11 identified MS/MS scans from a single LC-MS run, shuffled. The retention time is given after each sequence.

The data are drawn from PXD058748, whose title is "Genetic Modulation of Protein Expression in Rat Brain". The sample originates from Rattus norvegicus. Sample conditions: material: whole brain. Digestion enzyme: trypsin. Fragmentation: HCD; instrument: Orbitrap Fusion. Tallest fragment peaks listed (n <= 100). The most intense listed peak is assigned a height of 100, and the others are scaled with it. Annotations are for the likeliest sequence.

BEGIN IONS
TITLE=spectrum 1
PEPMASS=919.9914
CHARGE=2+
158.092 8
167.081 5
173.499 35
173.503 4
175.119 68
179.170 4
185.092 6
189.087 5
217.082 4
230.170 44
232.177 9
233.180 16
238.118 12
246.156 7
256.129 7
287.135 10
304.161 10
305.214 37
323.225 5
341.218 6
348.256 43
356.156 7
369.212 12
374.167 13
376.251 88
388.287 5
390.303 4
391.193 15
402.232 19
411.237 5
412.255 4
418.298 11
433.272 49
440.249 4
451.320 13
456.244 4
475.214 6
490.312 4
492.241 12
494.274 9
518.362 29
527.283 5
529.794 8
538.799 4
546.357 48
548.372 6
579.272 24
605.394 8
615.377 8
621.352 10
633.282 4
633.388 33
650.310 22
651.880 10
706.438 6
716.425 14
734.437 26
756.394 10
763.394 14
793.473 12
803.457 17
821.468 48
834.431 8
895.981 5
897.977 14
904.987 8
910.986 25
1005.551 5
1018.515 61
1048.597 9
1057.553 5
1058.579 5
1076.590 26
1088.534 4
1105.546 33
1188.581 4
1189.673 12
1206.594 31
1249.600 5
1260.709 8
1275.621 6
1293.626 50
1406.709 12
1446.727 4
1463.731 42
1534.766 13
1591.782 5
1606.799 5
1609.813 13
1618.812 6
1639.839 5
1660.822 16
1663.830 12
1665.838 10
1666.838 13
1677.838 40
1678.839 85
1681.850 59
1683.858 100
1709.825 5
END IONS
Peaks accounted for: y1 = 175.119, y2 = 304.161, y3 = 391.193, y4 = 492.241, y5 = 579.272, y6 = 650.310, y7 = 763.394, y8 = 834.431, y10 = 1018.515, y11 = 1105.546, y12 = 1206.594, y13 = 1293.626, y14 = 1406.709, y15 = 1463.731, b1 = 376.251, b2 = 433.272, b3 = 546.357, b4 = 633.388, b5 = 734.437, b6 = 821.468, b8 = 1005.551, b9 = 1076.590, b10 = 1189.673, b11 = 1260.709, y1-NH3 = 158.092, y2-NH3 = 287.135, y3-NH3 = 374.167, y4-NH3 = 475.214, y6-NH3 = 633.282, y12-H2O = 1188.581, y13-H2O = 1275.621, b4-H2O = 615.377, b5-H2O = 716.425, b6-H2O = 803.457, b9-H2O = 1058.579, a1 = 348.256, a3 = 518.362, a4 = 605.394, a5 = 706.438, a6 = 793.473, a9 = 1048.597, precursor-H2O++ = 910.986, internal-SP-H2O = 167.081, internal-SP = 185.092, internal-ST = 189.087, internal-SE = 217.082, internal-PSA-H2O = 238.118, internal-PSA = 256.129, internal-PSAI = 369.212, internal-PSAIA = 440.249, internal-PSAIAS = 527.283, cleaved tag = 305.214
Candidate: (tmtpro)-AGLSTSPSAIASTSER (near certain, 99%)
tR = 38.1 min

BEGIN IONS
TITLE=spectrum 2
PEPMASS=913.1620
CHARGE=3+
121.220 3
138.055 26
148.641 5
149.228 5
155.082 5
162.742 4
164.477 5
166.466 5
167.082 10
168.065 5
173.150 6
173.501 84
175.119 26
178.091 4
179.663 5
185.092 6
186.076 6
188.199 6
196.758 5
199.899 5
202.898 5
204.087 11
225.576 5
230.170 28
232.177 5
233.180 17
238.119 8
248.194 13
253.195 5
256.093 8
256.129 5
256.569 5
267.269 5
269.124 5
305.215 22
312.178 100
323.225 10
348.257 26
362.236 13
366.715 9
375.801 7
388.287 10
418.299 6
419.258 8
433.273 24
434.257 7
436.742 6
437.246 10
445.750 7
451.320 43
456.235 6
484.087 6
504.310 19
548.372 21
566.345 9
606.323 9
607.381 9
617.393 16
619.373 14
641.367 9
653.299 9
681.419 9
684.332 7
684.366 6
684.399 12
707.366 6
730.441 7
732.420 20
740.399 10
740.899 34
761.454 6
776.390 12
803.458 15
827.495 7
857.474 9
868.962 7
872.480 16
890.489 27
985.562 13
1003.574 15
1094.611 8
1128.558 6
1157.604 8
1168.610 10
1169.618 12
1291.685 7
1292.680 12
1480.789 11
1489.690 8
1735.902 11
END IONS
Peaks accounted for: y1 = 175.119, y2 = 312.178, y5 = 653.299, y10++ = 740.399, b1 = 433.273, b2 = 504.310, b3 = 617.393, b4 = 732.420, b5 = 803.458, b6 = 890.489, b7 = 1003.574, b6-H2O = 872.480, b7-H2O = 985.562, internal-PSA-H2O = 238.119, internal-PSA = 256.129, internal-PAEK(tmtpro) = 730.441, internal-PPAEK(tmtpro) = 827.495, cleaved tag = 305.215
Candidate: (tmtpro)-QALDASLPSAPPAEK(tmtpro)PEDHR (near certain, 99%)
tR = 47.8 min

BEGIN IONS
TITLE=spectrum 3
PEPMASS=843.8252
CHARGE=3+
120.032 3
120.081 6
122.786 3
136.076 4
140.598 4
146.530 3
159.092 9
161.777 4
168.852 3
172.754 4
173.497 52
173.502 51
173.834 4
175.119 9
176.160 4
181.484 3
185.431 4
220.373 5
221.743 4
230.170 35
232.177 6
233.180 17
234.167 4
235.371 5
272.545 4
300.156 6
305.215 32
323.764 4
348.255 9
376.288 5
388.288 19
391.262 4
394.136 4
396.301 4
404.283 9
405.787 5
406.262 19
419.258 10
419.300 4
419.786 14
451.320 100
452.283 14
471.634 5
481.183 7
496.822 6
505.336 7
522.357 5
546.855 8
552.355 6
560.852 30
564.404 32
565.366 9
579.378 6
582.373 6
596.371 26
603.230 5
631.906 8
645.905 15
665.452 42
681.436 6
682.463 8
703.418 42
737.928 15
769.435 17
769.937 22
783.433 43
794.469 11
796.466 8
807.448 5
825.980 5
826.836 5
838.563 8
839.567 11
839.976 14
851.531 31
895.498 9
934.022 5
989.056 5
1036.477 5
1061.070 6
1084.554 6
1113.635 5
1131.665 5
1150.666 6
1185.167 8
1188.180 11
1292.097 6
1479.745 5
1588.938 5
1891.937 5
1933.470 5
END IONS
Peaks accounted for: y1 = 451.320, y2 = 564.404, y3 = 665.452, y4 = 851.531, b1 = 406.262, b2 = 838.563, b2++ = 419.786, b4++ = 496.822, b5++ = 560.852, b6++ = 596.371, b7++ = 645.905, b8++ = 703.418, b9++ = 783.433, b10++ = 839.976, immonium W = 159.092, cleaved tag = 305.215
Candidate: (tmtpro)-TK(tmtpro)PGQAVDC(cam)IWTIK(tmtpro) (near certain, 99%)
tR = 80.1 min

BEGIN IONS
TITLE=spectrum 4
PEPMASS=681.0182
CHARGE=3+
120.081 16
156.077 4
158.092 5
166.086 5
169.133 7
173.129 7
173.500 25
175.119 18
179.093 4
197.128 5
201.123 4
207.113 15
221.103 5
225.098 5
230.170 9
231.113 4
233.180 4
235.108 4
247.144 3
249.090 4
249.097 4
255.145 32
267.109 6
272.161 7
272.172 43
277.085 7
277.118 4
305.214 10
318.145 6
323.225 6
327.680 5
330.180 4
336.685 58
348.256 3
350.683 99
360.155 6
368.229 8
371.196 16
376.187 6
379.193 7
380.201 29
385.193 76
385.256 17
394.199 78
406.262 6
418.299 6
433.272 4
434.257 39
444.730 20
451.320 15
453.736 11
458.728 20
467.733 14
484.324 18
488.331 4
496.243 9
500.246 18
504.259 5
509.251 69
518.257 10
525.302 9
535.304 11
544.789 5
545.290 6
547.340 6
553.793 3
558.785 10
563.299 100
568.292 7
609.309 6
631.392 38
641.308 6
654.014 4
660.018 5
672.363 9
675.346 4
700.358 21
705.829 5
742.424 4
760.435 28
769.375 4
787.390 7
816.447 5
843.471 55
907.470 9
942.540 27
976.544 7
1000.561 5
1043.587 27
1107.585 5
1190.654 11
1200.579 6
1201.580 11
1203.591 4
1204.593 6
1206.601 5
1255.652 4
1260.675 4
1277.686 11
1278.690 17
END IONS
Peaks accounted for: y1 = 175.119, y2 = 272.172, y3 = 385.256, y4 = 484.324, y5 = 631.392, y6 = 760.435, y7 = 907.470, y9 = 1107.585, b1 = 434.257, b2 = 563.299, b3 = 700.358, b3++ = 350.683, b4 = 787.390, b4++ = 394.199, b5++ = 467.733, b6++ = 518.257, b8++ = 641.308, b9++ = 705.829, y1-NH3 = 158.092, y2-NH3 = 255.145, y3-NH3 = 368.229, y6-H2O = 742.424, y7-CH4SO = 843.471, y8-CH4SO = 942.540, y9-CH4SO = 1043.587, y10-CH4SO = 1190.654, y11-CH4SO = 1277.686, b2-H2O = 545.290, b4-H2O = 769.375, b4-H2O++ = 385.193, b5-H2O++ = 458.728, b6-H2O++ = 509.251, b7-H2O++ = 558.785, a1 = 406.262, a2 = 535.304, a3 = 672.363, precursor-NH3+++ = 675.346, internal-TV-CO = 173.129, internal-TV = 201.123, internal-SF-CO = 207.113, internal-HS = 225.098, internal-SF = 235.108, internal-FV = 247.144, internal-M(ox)E-CO = 249.090, internal-EH-H2O = 249.097, internal-EH = 267.109, internal-M(ox)E = 277.085, internal-EF = 277.118, internal-EFV = 376.187, immonium F = 120.081, cleaved tag = 305.214
Candidate: (tmtpro)-EEHSFTVM(ox)EFVLPR (near certain, 99%)
tR = 74.8 min

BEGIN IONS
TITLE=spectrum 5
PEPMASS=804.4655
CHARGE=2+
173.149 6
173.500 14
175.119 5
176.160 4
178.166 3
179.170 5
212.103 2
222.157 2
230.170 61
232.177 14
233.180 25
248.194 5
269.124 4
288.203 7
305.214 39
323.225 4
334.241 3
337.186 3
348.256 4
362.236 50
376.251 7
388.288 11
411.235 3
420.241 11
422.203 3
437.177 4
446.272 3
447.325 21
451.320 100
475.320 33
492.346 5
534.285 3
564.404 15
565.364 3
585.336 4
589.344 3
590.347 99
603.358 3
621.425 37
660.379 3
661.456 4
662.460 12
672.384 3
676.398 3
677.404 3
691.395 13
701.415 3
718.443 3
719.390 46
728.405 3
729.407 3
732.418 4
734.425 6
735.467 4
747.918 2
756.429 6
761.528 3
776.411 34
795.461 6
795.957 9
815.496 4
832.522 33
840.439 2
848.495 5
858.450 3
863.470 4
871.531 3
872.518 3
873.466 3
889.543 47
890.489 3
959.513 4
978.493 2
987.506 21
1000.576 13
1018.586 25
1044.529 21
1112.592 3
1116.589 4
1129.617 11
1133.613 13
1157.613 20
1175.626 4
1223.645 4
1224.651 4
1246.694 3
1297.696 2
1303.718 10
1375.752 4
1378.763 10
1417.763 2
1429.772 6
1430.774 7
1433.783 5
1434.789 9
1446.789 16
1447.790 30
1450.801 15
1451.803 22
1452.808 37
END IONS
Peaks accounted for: y1 = 451.320, y2 = 564.404, y3 = 621.425, y4 = 735.467, y5 = 832.522, y6 = 889.543, y7 = 1018.586, y8 = 1133.613, y9 = 1246.694, b1 = 362.236, b2 = 475.320, b3 = 590.347, b4 = 719.390, b5 = 776.411, b6 = 873.466, b7 = 987.506, b8 = 1044.529, b9 = 1157.613, y4-NH3 = 718.443, y5-NH3 = 815.496, y6-NH3 = 872.518, y7-H2O = 1000.576, y8-NH3 = 1116.589, a1 = 334.241, a2 = 447.325, a4 = 691.395, a7 = 959.513, a9 = 1129.617, precursor-H2O++ = 795.461, precursor-NH3++ = 795.957, internal-PN = 212.103, internal-GPN = 269.124, cleaved tag = 305.214
Candidate: (tmtpro)-GIDEGPNGLK(tmtpro) (near certain, 99%)
tR = 40.8 min

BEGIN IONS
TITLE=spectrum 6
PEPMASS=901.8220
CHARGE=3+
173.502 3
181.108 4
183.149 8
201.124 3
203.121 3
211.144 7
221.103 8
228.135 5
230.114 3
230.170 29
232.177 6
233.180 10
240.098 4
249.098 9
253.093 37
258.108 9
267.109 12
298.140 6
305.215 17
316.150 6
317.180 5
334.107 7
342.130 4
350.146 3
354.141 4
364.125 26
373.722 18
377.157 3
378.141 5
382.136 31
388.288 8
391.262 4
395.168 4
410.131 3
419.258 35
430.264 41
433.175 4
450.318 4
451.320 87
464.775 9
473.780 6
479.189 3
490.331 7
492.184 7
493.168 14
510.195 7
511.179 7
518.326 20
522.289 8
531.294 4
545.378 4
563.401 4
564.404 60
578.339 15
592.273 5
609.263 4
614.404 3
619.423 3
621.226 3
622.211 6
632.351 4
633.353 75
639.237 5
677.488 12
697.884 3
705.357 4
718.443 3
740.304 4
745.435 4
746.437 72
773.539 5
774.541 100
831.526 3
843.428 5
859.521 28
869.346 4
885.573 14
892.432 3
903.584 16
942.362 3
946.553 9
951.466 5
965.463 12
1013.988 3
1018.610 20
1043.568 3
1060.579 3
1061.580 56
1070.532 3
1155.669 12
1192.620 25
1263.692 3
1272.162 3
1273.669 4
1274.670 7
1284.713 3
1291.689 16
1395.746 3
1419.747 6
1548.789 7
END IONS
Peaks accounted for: y1 = 451.320, y2 = 564.404, y3 = 677.488, y4 = 774.541, y5 = 903.584, y6 = 1018.610, y7 = 1155.669, y7++ = 578.339, y8 = 1284.713, b1 = 419.258, b2 = 518.326, b3 = 633.353, b4 = 746.437, b5 = 859.521, b6 = 946.553, b7 = 1061.580, b8 = 1192.620, b9 = 1291.689, b10 = 1419.747, b11 = 1548.789, b12++ = 843.428, b14++ = 965.463, b15++ = 1013.988, b16++ = 1070.532, y5-H2O = 885.573, y9-NH3 = 1395.746, y9-H2O++ = 697.884, b7-H2O = 1043.568, b9-H2O = 1273.669, b9-NH3 = 1274.670, b13-NH3++ = 892.432, a1 = 391.262, a2 = 490.331, a4 = 718.443, a5 = 831.526, a9 = 1263.692, internal-PI-CO = 183.149, internal-LS = 201.124, internal-PI = 211.144, internal-VQ = 228.135, internal-QE-CO = 230.114, internal-QE-H2O = 240.098, internal-EH-H2O = 249.098, internal-HD = 253.093, internal-QE = 258.108, internal-EH = 267.109, internal-LSD-H2O = 298.140, internal-LSD = 316.150, internal-SDM = 334.107, internal-DEP = 342.130, internal-EHD-H2O = 364.125, internal-QEH-H2O = 377.157, internal-EHD = 382.136, internal-QEH = 395.168, internal-SDMV = 433.175, internal-HDEP = 479.189, internal-QEHD = 510.195, internal-EHDE = 511.179, cleaved tag = 305.215
Candidate: (tmtpro)-NVDLLSDMVQEHDEPILK(tmtpro) (near certain, 99%)
tR = 91.9 min

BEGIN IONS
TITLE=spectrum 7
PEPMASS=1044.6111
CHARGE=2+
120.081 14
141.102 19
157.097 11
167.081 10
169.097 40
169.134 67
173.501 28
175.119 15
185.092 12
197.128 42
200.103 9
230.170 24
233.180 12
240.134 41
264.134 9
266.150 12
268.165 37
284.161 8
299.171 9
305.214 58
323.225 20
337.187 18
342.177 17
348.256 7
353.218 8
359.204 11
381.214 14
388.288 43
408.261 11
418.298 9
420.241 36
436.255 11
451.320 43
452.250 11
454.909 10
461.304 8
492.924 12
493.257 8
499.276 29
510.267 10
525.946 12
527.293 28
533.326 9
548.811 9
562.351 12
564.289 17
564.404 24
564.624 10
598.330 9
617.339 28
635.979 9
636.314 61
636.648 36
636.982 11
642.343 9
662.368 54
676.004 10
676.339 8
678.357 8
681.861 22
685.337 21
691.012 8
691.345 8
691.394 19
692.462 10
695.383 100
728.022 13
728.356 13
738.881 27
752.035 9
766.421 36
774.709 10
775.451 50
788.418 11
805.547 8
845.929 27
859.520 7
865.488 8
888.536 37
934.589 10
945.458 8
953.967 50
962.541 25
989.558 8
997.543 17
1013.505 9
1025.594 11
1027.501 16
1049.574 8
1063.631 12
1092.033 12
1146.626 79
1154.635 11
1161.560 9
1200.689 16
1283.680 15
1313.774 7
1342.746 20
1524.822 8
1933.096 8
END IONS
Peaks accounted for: y1 = 451.320, y2 = 564.404, y3 = 692.462, y4 = 805.547, y5 = 934.589, y6 = 1063.631, y7 = 1200.689, y8 = 1313.774, b1 = 420.241, b2 = 533.326, b3 = 662.368, b4 = 775.451, b5 = 888.536, b6 = 1025.594, b7 = 1154.635, b8 = 1283.680, b8++ = 642.343, b10 = 1524.822, cleaved tag = 305.214
Candidate: (tmtpro)-DIEIIHEELQLK(tmtpro) (near certain, 99%)
tR = 88.2 min

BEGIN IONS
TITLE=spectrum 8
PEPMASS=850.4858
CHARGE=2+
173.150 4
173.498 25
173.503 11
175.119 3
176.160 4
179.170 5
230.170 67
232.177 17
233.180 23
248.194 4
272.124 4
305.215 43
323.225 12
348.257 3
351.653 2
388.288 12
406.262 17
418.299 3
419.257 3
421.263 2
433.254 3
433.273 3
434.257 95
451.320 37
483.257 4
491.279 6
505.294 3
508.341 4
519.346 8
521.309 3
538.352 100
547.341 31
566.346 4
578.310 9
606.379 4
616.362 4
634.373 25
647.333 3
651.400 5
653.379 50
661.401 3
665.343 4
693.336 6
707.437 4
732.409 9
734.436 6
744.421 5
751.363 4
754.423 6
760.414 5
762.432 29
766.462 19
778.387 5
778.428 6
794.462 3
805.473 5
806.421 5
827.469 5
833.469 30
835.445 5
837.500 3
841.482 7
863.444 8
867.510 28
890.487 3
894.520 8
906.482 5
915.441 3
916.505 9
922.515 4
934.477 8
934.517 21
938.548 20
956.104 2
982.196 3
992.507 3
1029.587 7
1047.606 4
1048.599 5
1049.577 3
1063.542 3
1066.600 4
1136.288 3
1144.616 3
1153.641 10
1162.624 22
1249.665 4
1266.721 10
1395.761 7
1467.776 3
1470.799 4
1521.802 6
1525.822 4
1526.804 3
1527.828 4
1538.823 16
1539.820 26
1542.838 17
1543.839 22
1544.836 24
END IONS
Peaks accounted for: y1 = 451.320, y2 = 538.352, y3 = 653.379, y4 = 766.462, y5 = 867.510, y6 = 938.548, y7 = 1066.600, y8 = 1153.641, y9 = 1266.721, b1 = 434.257, b2 = 547.341, b3 = 634.373, b4 = 762.432, b5 = 833.469, b6 = 934.517, b7 = 1047.606, b8 = 1162.624, b9 = 1249.665, y7-H2O = 1048.599, y7-NH3 = 1049.577, b3-H2O = 616.362, b4-H2O = 744.421, b6-H2O = 916.505, b7-H2O = 1029.587, b8-H2O = 1144.616, a1 = 406.262, a2 = 519.346, a3 = 606.379, a4 = 734.436, a5 = 805.473, precursor-H2O++ = 841.482, cleaved tag = 305.215
Candidate: (tmtpro)-ELSQATIDSK(tmtpro) (near certain, 99%)
tR = 43.1 min

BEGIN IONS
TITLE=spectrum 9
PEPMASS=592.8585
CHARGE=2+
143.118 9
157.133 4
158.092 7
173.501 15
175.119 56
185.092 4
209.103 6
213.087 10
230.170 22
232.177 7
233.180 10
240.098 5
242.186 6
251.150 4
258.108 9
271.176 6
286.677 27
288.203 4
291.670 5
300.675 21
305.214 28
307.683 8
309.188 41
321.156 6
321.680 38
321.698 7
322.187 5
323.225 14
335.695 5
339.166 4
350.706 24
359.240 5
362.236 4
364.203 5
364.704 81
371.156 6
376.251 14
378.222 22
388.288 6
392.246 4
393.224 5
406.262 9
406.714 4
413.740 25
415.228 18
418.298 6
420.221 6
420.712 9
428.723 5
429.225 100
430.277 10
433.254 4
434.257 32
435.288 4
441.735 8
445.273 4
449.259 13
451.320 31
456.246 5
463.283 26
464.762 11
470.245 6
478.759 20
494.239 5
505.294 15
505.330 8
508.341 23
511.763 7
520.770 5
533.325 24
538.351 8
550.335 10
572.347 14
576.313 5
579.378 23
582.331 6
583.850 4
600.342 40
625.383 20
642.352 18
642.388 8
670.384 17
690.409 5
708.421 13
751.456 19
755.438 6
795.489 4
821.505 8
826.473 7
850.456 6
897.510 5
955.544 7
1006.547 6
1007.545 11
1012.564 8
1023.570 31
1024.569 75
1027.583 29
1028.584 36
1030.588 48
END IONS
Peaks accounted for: y1 = 175.119, y2 = 288.203, y3 = 359.240, y4 = 430.277, y7 = 751.456, b1 = 434.257, b2 = 505.294, b3 = 642.352, b4 = 755.438, b4++ = 378.222, b5 = 826.473, b5++ = 413.740, b6 = 897.510, b6++ = 449.259, y1-NH3 = 158.092, y2-NH3 = 271.176, a1 = 406.262, precursor-H2O++ = 583.850, cleaved tag = 305.214
Candidate: (tmtpro)-EAHLAALR (near certain, 99%)
tR = 25.7 min

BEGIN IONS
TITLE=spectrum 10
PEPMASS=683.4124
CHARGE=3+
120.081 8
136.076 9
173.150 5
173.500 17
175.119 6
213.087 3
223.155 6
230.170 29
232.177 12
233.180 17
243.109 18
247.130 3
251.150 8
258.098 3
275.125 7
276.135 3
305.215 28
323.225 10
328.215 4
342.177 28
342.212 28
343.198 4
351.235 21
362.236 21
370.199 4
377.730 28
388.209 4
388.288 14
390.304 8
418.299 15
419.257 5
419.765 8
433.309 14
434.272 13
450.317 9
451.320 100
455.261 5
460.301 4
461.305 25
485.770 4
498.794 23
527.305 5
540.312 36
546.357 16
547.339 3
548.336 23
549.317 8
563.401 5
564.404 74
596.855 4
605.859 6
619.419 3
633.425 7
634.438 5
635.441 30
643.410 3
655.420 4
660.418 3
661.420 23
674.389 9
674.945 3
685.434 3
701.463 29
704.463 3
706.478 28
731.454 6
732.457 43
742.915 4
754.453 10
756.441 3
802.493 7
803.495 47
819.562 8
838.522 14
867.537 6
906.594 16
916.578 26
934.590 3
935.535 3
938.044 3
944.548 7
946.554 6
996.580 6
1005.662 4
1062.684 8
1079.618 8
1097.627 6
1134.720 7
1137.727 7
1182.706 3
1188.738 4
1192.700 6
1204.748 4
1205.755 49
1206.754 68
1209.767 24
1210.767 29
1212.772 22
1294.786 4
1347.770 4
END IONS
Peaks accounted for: y1 = 451.320, y2 = 564.404, y3 = 701.463, y3++ = 351.235, y4 = 838.522, y4++ = 419.765, y8 = 1294.786, b1 = 418.299, b2 = 546.357, b3++ = 342.212, b4 = 754.453, b4++ = 377.730, b5 = 867.537, b5++ = 434.272, b6 = 996.580, b6++ = 498.794, b7 = 1097.627, b7++ = 549.317, b8++ = 605.859, b9 = 1347.770, b9++ = 674.389, b10++ = 742.915, y1-H2O = 433.309, b7-H2O = 1079.618, b7-H2O++ = 540.312, b8-H2O = 1192.700, b8-H2O++ = 596.855, a1 = 390.304, a3 = 655.420, internal-IHH = 388.209, cleaved tag = 305.215
Candidate: (tmtpro)-IQHALETIHHLK(tmtpro) (near certain, 99%)
tR = 68.5 min

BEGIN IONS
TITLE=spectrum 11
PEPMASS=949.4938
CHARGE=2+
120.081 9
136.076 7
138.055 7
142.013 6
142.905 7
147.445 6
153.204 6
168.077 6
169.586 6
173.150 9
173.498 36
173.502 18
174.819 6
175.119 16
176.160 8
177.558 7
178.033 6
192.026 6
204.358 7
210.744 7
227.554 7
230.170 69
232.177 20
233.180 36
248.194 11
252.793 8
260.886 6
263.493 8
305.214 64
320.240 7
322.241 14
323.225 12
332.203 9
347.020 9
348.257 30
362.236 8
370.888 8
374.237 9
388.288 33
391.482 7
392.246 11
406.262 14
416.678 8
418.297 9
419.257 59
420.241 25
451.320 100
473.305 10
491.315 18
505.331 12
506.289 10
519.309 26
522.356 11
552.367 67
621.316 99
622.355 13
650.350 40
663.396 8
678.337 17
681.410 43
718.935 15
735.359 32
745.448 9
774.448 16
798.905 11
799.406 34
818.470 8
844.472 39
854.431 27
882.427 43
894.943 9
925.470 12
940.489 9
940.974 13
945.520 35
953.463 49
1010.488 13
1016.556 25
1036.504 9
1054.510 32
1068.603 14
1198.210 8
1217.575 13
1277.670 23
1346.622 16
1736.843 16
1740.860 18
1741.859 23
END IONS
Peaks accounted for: y1 = 451.320, y2 = 552.367, y3 = 681.410, y4 = 844.472, y5 = 945.520, y6 = 1016.556, y9 = 1277.670, b1 = 419.257, b2 = 506.289, b3 = 621.316, b4 = 678.337, b5 = 735.359, b6 = 882.427, b7 = 953.463, b8 = 1054.510, b9 = 1217.575, b10 = 1346.622, y3-H2O = 663.396, b8-H2O = 1036.504, a6 = 854.431, a7 = 925.470, precursor-H2O++ = 940.489, precursor-NH3++ = 940.974, immonium F = 120.081, immonium Y = 136.076, cleaved tag = 305.214
Candidate: (tmtpro)-NSDGGFATYETK(tmtpro) (near certain, 99%)
tR = 41.0 min